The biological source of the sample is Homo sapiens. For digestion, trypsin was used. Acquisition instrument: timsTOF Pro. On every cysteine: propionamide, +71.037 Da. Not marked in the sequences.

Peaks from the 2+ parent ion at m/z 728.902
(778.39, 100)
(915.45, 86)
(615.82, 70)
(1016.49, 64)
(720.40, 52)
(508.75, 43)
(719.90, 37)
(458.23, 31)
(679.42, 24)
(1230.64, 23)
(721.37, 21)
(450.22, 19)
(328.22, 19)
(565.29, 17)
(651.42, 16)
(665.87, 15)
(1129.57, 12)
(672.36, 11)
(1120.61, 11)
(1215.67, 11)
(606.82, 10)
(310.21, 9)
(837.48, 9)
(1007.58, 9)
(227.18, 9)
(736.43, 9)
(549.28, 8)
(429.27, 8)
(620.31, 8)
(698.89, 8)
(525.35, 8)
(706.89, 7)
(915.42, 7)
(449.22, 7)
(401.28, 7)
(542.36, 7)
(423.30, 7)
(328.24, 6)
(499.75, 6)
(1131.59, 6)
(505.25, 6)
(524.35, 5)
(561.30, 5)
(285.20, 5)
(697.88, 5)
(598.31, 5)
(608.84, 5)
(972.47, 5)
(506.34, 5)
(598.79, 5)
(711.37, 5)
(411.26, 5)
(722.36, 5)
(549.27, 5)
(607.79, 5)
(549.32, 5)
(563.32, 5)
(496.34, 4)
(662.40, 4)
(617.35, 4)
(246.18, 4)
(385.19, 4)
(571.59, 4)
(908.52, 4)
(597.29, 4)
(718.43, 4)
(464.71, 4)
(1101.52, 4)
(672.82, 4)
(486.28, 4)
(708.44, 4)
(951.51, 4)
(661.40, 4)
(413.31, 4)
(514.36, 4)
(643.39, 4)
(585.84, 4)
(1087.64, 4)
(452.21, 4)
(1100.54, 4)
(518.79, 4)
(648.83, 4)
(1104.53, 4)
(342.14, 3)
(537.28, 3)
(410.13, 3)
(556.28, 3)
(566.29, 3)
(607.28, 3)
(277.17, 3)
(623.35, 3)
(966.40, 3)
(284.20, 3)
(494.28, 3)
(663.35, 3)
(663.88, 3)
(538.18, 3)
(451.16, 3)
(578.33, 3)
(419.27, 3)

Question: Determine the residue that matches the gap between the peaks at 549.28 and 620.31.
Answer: The gap comes to 71.03. The residue that fits is alanine (A), residue mass 71.04.

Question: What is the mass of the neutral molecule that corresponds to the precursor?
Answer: 1455.789 Da. Working: subtract the proton mass 1.00728 from the m/z, then multiply by 2.

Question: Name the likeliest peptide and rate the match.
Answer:
1) ILTLTHGTAVCTR | very strong

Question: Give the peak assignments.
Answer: 227.18 -> b_2 | 310.21 -> b_3-H2O | 328.22 -> b_3 | 423.30 -> b_4-H2O | 429.27 -> int(LTLT) | 449.22 -> y_8-H2O²⁺ | 450.22 -> y_3 | 458.23 -> y_8²⁺ | 499.75 -> y_9-H2O²⁺ | 508.75 -> y_9²⁺ | 524.35 -> b_5-H2O | 542.36 -> b_5 | 549.28 -> y_4 | 556.28 -> y_10-H2O²⁺ | 565.29 -> y_10²⁺ | 606.82 -> y_11-H2O²⁺ | 615.82 -> y_11²⁺ | 620.31 -> y_5 | 651.42 -> a_6 | 661.40 -> b_6-H2O | 663.35 -> y_12-H2O²⁺ | 672.36 -> y_12²⁺ | 679.42 -> b_6 | 708.44 -> a_7 | 718.43 -> b_7-H2O | 719.90 -> parent-H2O²⁺ | 720.40 -> parent-NH3²⁺ | 721.37 -> y_6 | 736.43 -> b_7 | 778.39 -> y_7 | 837.48 -> b_8 | 908.52 -> b_9 | 915.45 -> y_8 | 1007.58 -> b_10 | 1016.49 -> y_9 | 1129.57 -> y_10 | 1230.64 -> y_11

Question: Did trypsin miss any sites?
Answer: The peptide contains none.